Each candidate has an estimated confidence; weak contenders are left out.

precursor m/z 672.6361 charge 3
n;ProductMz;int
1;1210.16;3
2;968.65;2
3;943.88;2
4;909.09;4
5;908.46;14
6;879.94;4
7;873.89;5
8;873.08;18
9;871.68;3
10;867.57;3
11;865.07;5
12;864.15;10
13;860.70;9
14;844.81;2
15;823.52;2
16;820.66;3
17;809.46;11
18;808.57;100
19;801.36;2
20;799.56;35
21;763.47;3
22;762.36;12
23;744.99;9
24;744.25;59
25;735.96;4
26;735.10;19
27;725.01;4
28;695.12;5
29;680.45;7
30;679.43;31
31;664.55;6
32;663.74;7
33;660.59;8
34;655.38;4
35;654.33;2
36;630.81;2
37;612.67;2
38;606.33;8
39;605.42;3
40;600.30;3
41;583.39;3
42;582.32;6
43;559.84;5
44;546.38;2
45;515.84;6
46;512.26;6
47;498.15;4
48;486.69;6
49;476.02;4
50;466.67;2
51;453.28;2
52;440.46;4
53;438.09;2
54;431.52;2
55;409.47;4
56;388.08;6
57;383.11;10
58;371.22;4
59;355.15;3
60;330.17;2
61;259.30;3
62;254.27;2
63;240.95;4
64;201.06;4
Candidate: EAAEEEPAAEEPPKS(+79.97)PVR (0.99)
Mods: phosphorylation on S15
Formula: C82H131N22O35P
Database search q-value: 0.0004
Measured neutral mass: 2014.886 Da
Residues the ladder does not order: P7-A9, P12-S15, P16-R18
Interpreted peaks: 371.22 (y3); 860.70 (y7); 559.84 (y9^2+); 679.43 (y12^2+); 744.25 (y13^2+); 808.57 (y14^2+); 873.08 (y15^2+); 908.46 (y16^2+); 943.88 (y17^2+); 201.06 (b2); 762.36 (y7-98); 546.38 (y10-98^2+); 735.10 (y13-18^2+); 799.56 (y14-18^2+); 864.15 (y15-18^2+); 383.11 (b4-18); 512.26 (b5-18)

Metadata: Sample details: organism: Chlamydomonas reinhardtii; material: cells; medium: photoautotrophic, nitrogen-deficient, air with 5% CO2. The protein sample was treated with trypsin for digestion. Data acquired on LTQ Orbitrap. Fragment masses are of low resolution, good to about 0.5 m/z.